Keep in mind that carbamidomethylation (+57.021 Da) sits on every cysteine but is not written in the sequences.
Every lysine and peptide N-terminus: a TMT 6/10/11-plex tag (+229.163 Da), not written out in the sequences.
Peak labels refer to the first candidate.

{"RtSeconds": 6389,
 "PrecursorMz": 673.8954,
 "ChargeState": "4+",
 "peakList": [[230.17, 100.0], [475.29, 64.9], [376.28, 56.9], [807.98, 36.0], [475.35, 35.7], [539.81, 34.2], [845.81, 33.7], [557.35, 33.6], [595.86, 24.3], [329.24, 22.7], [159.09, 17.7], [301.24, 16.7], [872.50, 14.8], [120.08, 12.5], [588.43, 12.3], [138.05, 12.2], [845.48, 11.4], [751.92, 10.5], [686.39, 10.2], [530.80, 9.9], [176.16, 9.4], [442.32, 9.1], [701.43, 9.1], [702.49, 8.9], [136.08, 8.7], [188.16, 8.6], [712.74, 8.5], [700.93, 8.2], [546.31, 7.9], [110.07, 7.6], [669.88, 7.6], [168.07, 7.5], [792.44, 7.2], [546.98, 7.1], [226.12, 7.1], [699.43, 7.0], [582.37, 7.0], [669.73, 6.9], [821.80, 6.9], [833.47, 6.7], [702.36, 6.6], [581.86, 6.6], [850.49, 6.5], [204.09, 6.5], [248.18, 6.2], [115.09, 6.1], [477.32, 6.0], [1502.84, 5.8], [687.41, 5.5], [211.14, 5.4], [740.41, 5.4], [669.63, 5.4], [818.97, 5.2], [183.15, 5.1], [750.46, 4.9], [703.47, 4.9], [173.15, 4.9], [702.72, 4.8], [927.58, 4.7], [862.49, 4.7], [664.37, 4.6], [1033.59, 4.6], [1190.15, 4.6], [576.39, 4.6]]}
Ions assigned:
| m/z | ion |
|---|---|
| 120.08 | immonium F |
| 183.15 | PL-CO internal |
| 211.14 | PL internal |
| 226.12 | PQ internal |
| 230.17 | cleaved tag |
| 301.24 | a1 |
| 329.24 | b1 |
| 376.28 | y1 |
| 442.32 | b2 |
| 475.35 | y2 |
| 530.80 | y7-H2O++ |
| 539.81 | y7++ |
| 557.35 | b3 |
| 588.43 | y3 |
| 595.86 | b6++ |
| 669.63 | parent-NH3++++ |
| 669.73 | y13+++ |
| 669.88 | parent-NH3++++ isotope |
| 686.39 | b4 |
| 700.93 | b8++ |
| 701.43 | b8++ isotope |
| 712.74 | y14+++ |
| 750.46 | b9++ |
| 751.92 | y11++ |
| 807.98 | b10++ |
| 833.47 | b5 |
| 927.58 | y6 |
| 1502.84 | y11 |
Interpretation: VLDEFKPLVDEPQNLVK + a sodium ion in place of a proton (+21.982 Da) (site open)
Match confidence: good

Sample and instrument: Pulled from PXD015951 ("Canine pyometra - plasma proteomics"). Sample from Canis lupus familiaris. Conditions of this sample: material: blood plasma. The enzyme used for digestion was trypsin. Measured on Q Exactive Plus.